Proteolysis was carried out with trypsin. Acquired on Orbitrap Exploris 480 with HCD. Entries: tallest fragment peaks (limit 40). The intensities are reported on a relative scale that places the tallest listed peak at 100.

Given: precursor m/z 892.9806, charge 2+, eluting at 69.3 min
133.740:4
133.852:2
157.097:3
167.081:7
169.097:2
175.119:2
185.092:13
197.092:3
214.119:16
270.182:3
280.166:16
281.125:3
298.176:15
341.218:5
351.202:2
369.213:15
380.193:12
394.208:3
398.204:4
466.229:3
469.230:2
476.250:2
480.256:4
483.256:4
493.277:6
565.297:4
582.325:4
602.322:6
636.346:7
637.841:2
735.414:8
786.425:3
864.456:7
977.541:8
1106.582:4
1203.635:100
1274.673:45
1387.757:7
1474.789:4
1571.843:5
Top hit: VNPSIAPELEVGVFASR [99%]
Modifications: none
Elemental formula: C80H129N21O25
Monoisotopic mass: 1783.9468 Da
Error: -0.1 ppm
Intensity explained: 92%
Cleavages seen: 12 of 16
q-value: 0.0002
Measured neutral mass: 1783.947 Da
Order not fixed by the main ion series: V1-N2, G12-V13, F14-S16
Annotation: 157.097 = int. VG, 167.081 = int. PS-H2O, 169.097 = int. AP, 175.119 = y1, 185.092 = int. PS, 197.092 = b2-NH3, 214.119 = b2, 280.166 = int. PSI-H2O, 298.176 = int. PSI, 369.213 = int. PSIA, 380.193 = b4-H2O, 398.204 = b4, 469.230 = int. PELE, 480.256 = y4, 493.277 = b5-H2O, 565.297 = b6-NH3, 582.325 = b6, 602.322 = y11²⁺, 636.346 = y6, 637.841 = y12²⁺, 735.414 = y7, 786.425 = y15²⁺, 864.456 = y8, 977.541 = y9, 1106.582 = y10, 1203.635 = y11, 1274.673 = y12, 1387.757 = y13, 1474.789 = y14, 1571.843 = y15